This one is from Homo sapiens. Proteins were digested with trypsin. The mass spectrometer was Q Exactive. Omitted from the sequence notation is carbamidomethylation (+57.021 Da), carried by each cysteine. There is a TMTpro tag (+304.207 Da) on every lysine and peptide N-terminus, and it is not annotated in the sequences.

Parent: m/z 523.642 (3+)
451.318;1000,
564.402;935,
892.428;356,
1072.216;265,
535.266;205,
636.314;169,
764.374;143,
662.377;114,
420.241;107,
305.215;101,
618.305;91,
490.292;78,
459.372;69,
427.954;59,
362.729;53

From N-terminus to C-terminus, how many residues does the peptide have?
8 residues long.

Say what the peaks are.
305.215  tag ion
420.241  b1
451.318  y1
535.266  b2
564.402  y2
618.305  b3-H2O
636.314  b3
764.374  b4
892.428  b5

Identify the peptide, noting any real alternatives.
1. DDTQQILK: 99%

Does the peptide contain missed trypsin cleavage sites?
None.

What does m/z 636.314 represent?
m/z 636.314 is labelled b3, which refers to the first 3 residues (DDT), charge 1+.

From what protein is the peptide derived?
N-myc-interactor (NMI, Q13287), residues 6 to 13.

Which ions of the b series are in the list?
b1, b2, b3, b4 and b5.